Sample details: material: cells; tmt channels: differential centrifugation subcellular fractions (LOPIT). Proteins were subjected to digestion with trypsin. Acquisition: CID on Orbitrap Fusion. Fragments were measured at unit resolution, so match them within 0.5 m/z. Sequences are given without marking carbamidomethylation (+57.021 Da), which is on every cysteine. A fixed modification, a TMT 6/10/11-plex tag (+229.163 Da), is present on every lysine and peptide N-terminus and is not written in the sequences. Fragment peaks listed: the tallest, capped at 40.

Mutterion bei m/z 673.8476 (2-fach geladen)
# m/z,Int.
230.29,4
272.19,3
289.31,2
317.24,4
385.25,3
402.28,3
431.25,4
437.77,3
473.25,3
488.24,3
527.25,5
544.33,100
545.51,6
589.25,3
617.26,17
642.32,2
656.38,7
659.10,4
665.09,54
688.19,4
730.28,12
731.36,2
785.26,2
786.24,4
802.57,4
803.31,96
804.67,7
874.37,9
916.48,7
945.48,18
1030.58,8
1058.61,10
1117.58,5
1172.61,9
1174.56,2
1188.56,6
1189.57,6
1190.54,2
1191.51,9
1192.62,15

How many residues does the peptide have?
A total of 11 residues.

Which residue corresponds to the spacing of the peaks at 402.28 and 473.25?
A gap of 70.97 fits alanine (A), residue mass 71.04.

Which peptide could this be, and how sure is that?
SNGEADAALNR, probability 99%

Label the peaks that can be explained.
y3 (402.28), y4 (473.25), y5 (544.33), y7 (730.28), y9 (916.48), b1 (317.24), b2 (431.25), b3 (488.24), b4 (617.26), b5 (688.19), b6 (803.31), b7 (874.37), b8 (945.48), b9 (1058.61), b10 (1172.61), y2-NH3 (272.19), y3-NH3 (385.25), y5-NH3 (527.25), y6-NH3 (642.32), b6-H2O (785.26), b6-NH3 (786.24), a4 (589.25), p-H2O^2+ (665.09), y5 iso1 (545.51), y7 iso1 (731.36)